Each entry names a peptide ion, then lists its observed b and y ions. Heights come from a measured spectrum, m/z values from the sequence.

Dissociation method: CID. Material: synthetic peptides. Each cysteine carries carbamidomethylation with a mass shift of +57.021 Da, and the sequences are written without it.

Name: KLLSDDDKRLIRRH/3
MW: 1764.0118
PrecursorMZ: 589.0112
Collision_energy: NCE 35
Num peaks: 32
234.643 1 y3^2
242.186 4 b2
279.168 1 b5^2
291.185 1 y4^2
312.178 2 y2
336.682 1 b6^2
355.270 5 b3
425.778 2 y6^2
442.302 2 b4
458.243 1 b8^2
468.279 1 y3
489.825 91 y7^2
536.293 9 b9^2
547.339 62 y8^2
557.329 38 b5
581.363 1 y4
592.835 1 b10^2
604.852 52 y9^2
662.366 9 y10^2
672.356 28 b6
694.447 28 y5
705.882 16 y11^2
727.428 12 b12^2
762.424 51 y12^2
787.383 74 b7
805.478 100 b13^2
818.966 62 y13^2
850.548 1 y6
915.478 1 b8
978.643 1 y7
1071.579 1 b9
1184.663 1 b10

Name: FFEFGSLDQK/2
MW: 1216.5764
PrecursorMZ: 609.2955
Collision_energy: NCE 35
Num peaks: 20
275.171 14 y2
295.144 56 b2
295.661 56 y5^2
390.198 15 y3
397.706 1 y7^2
424.187 38 b3
462.227 2 y8^2
503.282 10 y4
535.761 4 y9^2
571.255 20 b4
590.314 16 y5
628.277 6 b5
647.336 69 y6
715.309 4 b6
794.404 94 y7
828.393 7 b7
923.447 100 y8
943.420 26 b8
1070.515 6 y9
1071.478 9 b9

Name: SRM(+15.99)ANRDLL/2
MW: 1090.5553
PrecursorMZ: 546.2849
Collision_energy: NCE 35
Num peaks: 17
244.140 3 b2
245.186 1 y2
258.661 1 y4^2
315.682 1 y5^2
360.213 1 y3
366.682 7 b6^2
391.176 3 b3
424.196 100 b7^2
462.213 6 b4
480.738 82 b8^2
516.314 4 y4
576.256 1 b5
630.357 2 y5
701.394 5 y6
732.357 4 b6
848.429 5 y7
960.468 2 b8